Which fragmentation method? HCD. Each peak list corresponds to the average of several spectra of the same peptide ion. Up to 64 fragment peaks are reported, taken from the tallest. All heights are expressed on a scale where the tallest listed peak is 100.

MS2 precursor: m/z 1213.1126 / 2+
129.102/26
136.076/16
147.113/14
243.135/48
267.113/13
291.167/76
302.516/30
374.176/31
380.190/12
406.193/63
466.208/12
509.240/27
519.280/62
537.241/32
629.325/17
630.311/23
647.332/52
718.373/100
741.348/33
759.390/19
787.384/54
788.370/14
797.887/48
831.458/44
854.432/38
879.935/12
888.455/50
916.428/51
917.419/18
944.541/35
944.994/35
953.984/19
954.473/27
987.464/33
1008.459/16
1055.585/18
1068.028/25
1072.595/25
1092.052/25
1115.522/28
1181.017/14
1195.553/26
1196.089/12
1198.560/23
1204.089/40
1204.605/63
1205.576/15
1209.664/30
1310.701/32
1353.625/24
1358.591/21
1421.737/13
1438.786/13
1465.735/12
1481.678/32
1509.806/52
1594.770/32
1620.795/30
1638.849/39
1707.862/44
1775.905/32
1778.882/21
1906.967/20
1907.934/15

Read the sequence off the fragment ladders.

The precursor at m/z 1213.1126 with charge 2+ has a neutral mass of 2424.211 Da.

y series read C-terminus first; origin at water plus a proton (19.018):
y1 147.113: +128.095 = K
y3 291.167: +144.054 = a gap that may be G + S (this step gives no order)
y4 406.193: +115.026 = D
y5 519.280: +113.087 = L/I
y6 647.332: +128.052 = Q
y7 718.373: +71.041 = A
y8 831.458: +113.085 = L/I
y9 944.541: +113.083 = L/I
y10 1072.595: +128.054 = Q
y11 1209.664: +137.069 = H
y12 1310.701: +101.037 = T
y14 1509.806: +199.105 = a gap that may be A + Q (this step gives no order)
y15 1638.849: +129.043 = E
y16 1775.905: +137.056 = H
Step from the final y ion to the whole peptide (MH+): 649.31 = a gap, not read here

From a start of one proton (1.007), the b ions read from the N-terminal end:
b2 243.135: +242.128 = a gap that may be E + L/I, or K + N (this step gives no order)
b3 374.176: +131.041 = M
b4 537.241: +163.065 = Y
b6 787.384: +250.143 = a gap that may be H + L/I (this step gives no order)
b7 916.428: +129.044 = E
b8 987.464: +71.036 = A
b9 1115.522: +128.058 = Q
b11 1353.625: +238.103 = a gap that may be H + T (this step gives no order)
b12 1481.678: +128.053 = Q
b13 1594.770: +113.092 = L/I
b14 1707.862: +113.092 = L/I
b15 1778.882: +71.020 = A

Across the two ladders, b 537.241 to the complement of y 1775.905: 113.08 = L/I

Partial sequence: (242.128 Da)MYLHEAQTHQLLAQLD(144.054 Da)K. Each L may be isoleucine.

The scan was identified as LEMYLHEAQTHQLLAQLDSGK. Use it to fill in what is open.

242.128 Da is LE, whose residues add up to 242.127.
144.054 Da is SG, whose residues add up to 144.053.
The peptide's calculated mass is 2424.211 Da.

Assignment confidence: secure, 99%
Annotated peaks: 147.113 is y1 +K, 291.167 is y3 +SG, 406.193 is y4 +D, 519.280 is y5 +L, 647.332 is y6 +Q, 718.373 is y7 +A, 831.458 is y8 +L, 944.541 is y9 +L, 1072.595 is y10 +Q, 1209.664 is y11 +H, 1310.701 is y12 +T, 1438.786 is y13 +Q, 1509.806 is y14 +A, 1638.849 is y15 +E, 1775.905 is y16 +H, 888.455 is y16^2, 944.994 is y17^2 +L, 1092.052 is y19^2 +MY, 243.135 is b2 +LE, 374.176 is b3 +M, 537.241 is b4 +Y, 787.384 is b6 +LH, 916.428 is b7 +E, 987.464 is b8 +A, 1115.522 is b9 +Q, 1353.625 is b11 +TH, 1481.678 is b12 +Q, 741.348 is b12^2, 1594.770 is b13 +L, 797.887 is b13^2, 1707.862 is b14 +L, 854.432 is b14^2, 1778.882 is b15 +A, 1906.967 is b16 +Q, 953.984 is b16^2, 1068.028 is b18^2 +LD, 129.102 is y1-18, 629.325 is y6-18, 630.311 is y6-17, 1055.585 is y10-17, 1421.737 is y13-17, 879.935 is y16-17^2, 1198.560 is b10-18, 509.240 is a4, 759.390 is a6, 1204.605 is p-17^2, 267.113 is int HE, 380.190 is int LHE, 466.208 is int HEAQ, 136.076 is imm(Y), 917.419 is b7+i, 954.473 is b16^2+i